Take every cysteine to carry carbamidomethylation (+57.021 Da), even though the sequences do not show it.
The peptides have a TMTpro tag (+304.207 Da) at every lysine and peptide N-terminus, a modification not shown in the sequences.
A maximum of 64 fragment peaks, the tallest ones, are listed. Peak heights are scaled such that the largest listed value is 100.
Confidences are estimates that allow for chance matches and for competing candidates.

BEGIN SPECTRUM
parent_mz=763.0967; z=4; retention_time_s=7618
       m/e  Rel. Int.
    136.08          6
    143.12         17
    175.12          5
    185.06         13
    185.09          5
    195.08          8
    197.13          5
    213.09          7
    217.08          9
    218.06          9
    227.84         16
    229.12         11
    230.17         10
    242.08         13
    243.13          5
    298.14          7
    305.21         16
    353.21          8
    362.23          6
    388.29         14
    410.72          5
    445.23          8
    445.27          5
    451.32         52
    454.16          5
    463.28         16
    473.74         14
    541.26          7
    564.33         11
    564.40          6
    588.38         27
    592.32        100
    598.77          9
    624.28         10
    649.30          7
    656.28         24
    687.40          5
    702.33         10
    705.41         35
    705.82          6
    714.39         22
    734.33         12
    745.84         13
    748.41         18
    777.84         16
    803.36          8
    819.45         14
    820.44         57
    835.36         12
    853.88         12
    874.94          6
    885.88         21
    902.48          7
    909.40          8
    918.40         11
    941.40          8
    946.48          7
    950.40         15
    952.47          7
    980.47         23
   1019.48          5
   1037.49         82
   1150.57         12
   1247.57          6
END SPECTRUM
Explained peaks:
| m/z | ion |
|---|---|
| 217.08 | internal-TD |
| 218.06 | internal-CG |
| 229.12 | internal-LD |
| 243.13 | internal-EL |
| 305.21 | cleaved tag |
| 362.23 | b1 |
| 445.27 | b2-H2O |
| 451.32 | y1 |
| 463.28 | b2 |
| 541.26 | y6++ |
| 564.33 | a3 |
| 588.38 | y2 |
| 592.32 | b3 |
| 598.77 | y7++ |
| 624.28 | y8-CH4SO++ |
| 656.28 | y8++ |
| 687.40 | b4-H2O |
| 702.33 | y10-CH4SO++ |
| 705.41 | b4 |
| 705.82 | y9++ |
| 734.33 | y10++ |
| 745.84 | y11-CH4SO++ |
| 748.41 | y3 |
| 777.84 | y11++ |
| 803.36 | y12-CH4SO++ |
| 819.45 | y4 |
| 820.44 | b5 |
| 835.36 | y12++ |
| 853.88 | y13-CH4SO++ |
| 885.88 | y13++ |
| 902.48 | y5-CH4SO |
| 918.40 | y14-CH4SO++ |
| 941.40 | y14-H2O++ |
| 950.40 | y14++ |
| 952.47 | a6 |
| 980.47 | b6 |
| 1019.48 | b7-H2O |
| 1037.49 | b7 |
| 1150.57 | b8 |
| 1247.57 | y8-CH4SO |
Possible sequences:
1) GTELDCGIETDSGVDDDM(+15.99)ACHK, secure, 99%
Mods: oxidation on M18 | Calculated mass: 3048.3608 Da | Precursor error: -1.0 ppm | Intensity explained: 77% | Bond coverage: 20 of 21 | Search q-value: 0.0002 | From protein: Caspase-3 (CASP3, P42574) | Species: Homo sapiens | Residues the ladder does not order: D17-M18

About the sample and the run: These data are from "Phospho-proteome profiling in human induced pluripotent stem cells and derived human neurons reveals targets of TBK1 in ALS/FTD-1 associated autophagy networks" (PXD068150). Sample organism: Homo sapiens. Conditions of this sample: method: TMTpro 18-plex, Orbitrap HCD MS2. Protease for the digest: trypsin. Fragmentation technique: HCD.